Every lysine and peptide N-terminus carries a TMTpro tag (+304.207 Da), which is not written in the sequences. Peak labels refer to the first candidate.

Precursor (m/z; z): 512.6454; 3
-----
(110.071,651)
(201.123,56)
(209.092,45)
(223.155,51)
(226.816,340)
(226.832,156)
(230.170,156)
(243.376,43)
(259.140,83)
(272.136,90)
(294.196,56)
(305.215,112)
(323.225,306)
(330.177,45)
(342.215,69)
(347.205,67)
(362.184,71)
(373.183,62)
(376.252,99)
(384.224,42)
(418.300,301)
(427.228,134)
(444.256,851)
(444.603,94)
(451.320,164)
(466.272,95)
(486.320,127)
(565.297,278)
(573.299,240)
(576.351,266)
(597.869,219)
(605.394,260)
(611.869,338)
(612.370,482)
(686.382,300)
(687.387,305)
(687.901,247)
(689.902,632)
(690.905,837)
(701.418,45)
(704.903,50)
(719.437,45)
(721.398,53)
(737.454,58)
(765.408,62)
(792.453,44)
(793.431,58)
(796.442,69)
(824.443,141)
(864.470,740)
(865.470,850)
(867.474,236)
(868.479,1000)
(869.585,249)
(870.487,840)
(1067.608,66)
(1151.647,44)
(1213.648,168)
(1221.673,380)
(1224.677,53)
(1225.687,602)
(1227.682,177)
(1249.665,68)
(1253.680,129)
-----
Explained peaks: y1 +K = 451.320, y3 +PG = 605.394, y6²⁺ +PIR = 486.320, b2 +ME = 565.297, b5²⁺ +PIR = 466.272, b7-H2O = 1067.608, cleaved tag = 305.215
Putative peptide: MEPIRPGK, 85%; alternatively something unlisted, 15%
PTMs: only the fixed ones
Molecular formula: C56[13C]14H120N14[15N]4O17S
Matched intensity: 7%
Bond coverage: 3 of 7
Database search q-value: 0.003
Protein match: Transglycosylase SLT domain-containing protein (Bd3073, Q6MIS5)
Position in protein: 290-297
Protein's organism: Bdellovibrio bacteriovorus
Order taken from the database: M1-E2, P3-R5, P6-G7

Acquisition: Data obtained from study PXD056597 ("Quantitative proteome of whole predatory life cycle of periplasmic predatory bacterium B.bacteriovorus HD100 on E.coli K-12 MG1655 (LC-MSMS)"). The sample under study is from Bdellovibrio bacteriovorus HD100. Conditions of this sample: strain: HD100 and K-12 MG1655; material: cell pellet; genotype: wild type; medium: Ca/HEPES buffer. Proteolysis was carried out with trypsin. Instrument for these spectra: Orbitrap Fusion Lumos.